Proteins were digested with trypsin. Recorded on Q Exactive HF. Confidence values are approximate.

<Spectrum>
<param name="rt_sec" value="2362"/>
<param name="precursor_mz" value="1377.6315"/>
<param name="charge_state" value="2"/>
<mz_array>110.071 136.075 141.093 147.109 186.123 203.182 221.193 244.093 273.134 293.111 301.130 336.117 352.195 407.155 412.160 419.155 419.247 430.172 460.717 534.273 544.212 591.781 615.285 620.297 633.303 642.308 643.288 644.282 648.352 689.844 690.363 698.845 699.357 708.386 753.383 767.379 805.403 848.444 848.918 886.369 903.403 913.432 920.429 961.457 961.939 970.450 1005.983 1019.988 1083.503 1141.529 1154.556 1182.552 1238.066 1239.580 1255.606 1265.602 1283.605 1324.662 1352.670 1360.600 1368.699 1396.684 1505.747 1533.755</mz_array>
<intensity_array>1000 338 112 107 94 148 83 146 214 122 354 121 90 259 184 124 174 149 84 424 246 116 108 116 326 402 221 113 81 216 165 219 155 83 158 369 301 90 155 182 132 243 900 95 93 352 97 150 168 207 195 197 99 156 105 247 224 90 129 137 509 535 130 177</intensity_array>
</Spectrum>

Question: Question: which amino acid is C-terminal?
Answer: Tyrosine, symbol Y.

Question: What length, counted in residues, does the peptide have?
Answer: Residue count: 20.

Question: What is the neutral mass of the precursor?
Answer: 2753.248 Da, which is the difference m/z − 1.00728 multiplied by 2.

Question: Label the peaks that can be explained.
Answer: 419.247: b1, 534.273: b2, 805.403: b4, 920.429: b5, 1083.503: b6, 1182.552: b7, 1283.605: b8, 1396.684: b9, 1533.755: b10, 767.379: b10^2, 848.918: b11^2, 913.432: b12^2, 970.450: b13^2, 1019.988: b14^2, 1141.529: b16^2, 903.403: b5-NH3, 1265.602: b8-H2O, 961.457: b13-H2O^2, 961.939: b13-NH3^2, 1255.606: a8, 1368.699: a9, 1505.747: a10, 244.093: int(EN), 273.134: int(HY-CO), 293.111: int(YE), 301.130: int(HY), 336.117: int(DGY), 352.195: int(TIH), 407.155: int(YEN), 412.160: int(HYE-H2O), 430.172: int(HYE), 544.212: int(HYEN), 110.071: Imm-H, 136.075: Imm-Y

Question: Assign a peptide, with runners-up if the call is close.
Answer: [+304.2054]-NDRDDYVTIHYENVQDGYAY, probability 99%

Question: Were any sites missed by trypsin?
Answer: n = 1; after R3.